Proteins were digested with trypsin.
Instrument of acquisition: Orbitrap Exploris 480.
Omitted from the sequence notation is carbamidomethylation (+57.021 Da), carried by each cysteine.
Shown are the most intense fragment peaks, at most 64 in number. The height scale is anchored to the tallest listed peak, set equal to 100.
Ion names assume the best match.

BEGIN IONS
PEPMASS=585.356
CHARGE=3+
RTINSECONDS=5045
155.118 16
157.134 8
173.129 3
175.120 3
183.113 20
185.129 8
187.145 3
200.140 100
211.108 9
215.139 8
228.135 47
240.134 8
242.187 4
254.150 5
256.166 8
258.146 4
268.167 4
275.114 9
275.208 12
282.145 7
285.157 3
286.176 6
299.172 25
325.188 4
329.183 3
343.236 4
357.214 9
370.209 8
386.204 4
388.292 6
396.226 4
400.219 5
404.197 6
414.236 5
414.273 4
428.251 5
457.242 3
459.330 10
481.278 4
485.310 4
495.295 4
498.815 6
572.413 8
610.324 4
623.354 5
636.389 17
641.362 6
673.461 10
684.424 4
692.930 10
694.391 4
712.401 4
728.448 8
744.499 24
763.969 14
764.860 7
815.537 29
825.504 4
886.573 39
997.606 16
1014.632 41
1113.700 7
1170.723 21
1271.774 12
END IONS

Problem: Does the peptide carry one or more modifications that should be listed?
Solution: Modifications to report: none.

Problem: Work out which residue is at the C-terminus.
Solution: K, lysine.

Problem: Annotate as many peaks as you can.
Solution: 275.21: y2, 388.29: y3, 459.33: y4, 572.41: y5, 673.46: y6, 744.50: y7, 815.54: y8, 886.57: y9, 1014.63: y10, 1113.70: y11, 1170.72: y12, 1271.77: y13, 636.39: y13(2+), 692.93: y14(2+), 728.45: y15(2+), 763.97: y16(2+), 228.14: b2, 299.17: b3, 370.21: b4, 641.36: b7, 997.61: y10-NH3, 498.82: y10-H2O(2+), 684.42: y14-NH3(2+), 211.11: b2-NH3, 282.15: b3-NH3, 623.35: b7-H2O, 200.14: a2, 157.13: LA-CO internal, 185.13: LA internal, 187.15: LT-CO internal, 215.14: LT internal, 240.13: TGV-H2O internal, 242.19: IK internal, 256.17: LAA internal, 258.15: TGV internal, 268.17: ALT-H2O internal, 285.16: GVQ internal, 286.18: ALT internal, 357.21: AALT internal, 386.20: TGVQ internal

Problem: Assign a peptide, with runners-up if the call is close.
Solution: NLAALTGVQAAATLAIKK
Match probability: 99%

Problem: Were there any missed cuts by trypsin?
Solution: 1 found, after K17.